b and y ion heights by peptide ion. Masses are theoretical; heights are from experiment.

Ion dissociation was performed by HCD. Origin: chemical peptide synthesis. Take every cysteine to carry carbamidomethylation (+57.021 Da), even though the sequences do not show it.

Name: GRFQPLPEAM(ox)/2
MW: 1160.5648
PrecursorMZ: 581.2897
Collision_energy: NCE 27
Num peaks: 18
166.053 31 y1
214.130 1 b2
237.090 34 y2
293.658 2 b5^2
350.200 3 b6^2
361.198 1 b3
366.133 2 y3
398.727 3 b7^2
463.186 80 y4
489.257 26 b4
498.767 4 b9^2
576.270 2 y5
586.310 2 b5
673.323 13 y6
699.394 100 b6
796.446 2 b7
925.489 38 b8
996.526 30 b9

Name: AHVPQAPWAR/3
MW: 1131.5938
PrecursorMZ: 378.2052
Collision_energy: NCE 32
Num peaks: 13
175.119 22 y1
209.103 45 b2
246.156 16 y2
265.148 28 y4^2
267.145 3 b5^2
308.172 100 b3
405.224 2 b4
432.235 42 y3
529.288 80 y4
531.286 3 y9^2
533.283 14 b5
600.325 8 y5
604.320 2 b6

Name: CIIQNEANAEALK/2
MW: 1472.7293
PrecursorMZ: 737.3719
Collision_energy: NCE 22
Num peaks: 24
147.113 12 y1
260.197 9 y2
274.122 100 b2
331.234 14 y3
387.206 45 b3
460.277 8 y4
515.265 19 b4
531.314 7 y5
544.273 5 y10^2
600.815 25 y11^2
629.308 8 b5
645.357 9 y6
716.394 28 y7
758.350 11 b6
829.387 4 b7
845.436 17 y8
943.430 3 b8
959.479 54 y9
1014.467 5 b9
1087.538 63 y10
1143.510 5 b10
1200.622 69 y11
1214.547 4 b11
1327.631 5 b12

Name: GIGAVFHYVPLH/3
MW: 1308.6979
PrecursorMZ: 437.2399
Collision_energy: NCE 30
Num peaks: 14
156.077 100 y1
171.113 20 b2
228.134 21 b3
269.161 8 y2
366.214 55 y3
383.206 28 y6^2
456.740 16 y7^2
465.282 11 y4
506.274 6 y8^2
541.793 3 y9^2
570.303 36 y10^2
628.345 15 y5
765.404 12 y6
912.473 4 y7